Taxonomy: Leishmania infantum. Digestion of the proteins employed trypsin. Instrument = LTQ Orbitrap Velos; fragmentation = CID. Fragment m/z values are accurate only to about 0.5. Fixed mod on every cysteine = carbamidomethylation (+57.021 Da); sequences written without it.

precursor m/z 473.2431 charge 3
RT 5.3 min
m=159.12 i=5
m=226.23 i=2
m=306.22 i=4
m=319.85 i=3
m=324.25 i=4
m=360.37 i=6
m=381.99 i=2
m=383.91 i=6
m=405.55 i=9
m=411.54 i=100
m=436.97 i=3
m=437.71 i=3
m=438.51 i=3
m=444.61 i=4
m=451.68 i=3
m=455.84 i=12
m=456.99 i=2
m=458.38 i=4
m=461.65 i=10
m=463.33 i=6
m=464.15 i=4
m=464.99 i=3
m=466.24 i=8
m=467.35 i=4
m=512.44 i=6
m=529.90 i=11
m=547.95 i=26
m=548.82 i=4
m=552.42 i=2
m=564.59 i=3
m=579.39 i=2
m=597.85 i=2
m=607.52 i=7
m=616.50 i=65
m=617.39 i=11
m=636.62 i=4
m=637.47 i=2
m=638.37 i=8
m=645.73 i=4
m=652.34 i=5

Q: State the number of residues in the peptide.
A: Its length is 13 residues.

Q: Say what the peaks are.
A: a2 (159.12), b3-H2O (306.22), b3 (324.25), y3 (360.37), y6++ (383.91), y11-H2O+++ or y11-NH3+++ (405.55), y11+++ (411.54), b5 (466.24), y9++ (512.44), b10++ (529.90), y10++ (547.95), b11++ (579.39), y11++ (616.50), y5 (638.37), b7 (652.34)

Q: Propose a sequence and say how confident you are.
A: SVHAAADKYDVNK (confidence 0.99)

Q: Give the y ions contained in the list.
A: y3, y5, y6, y9, y10 and y11.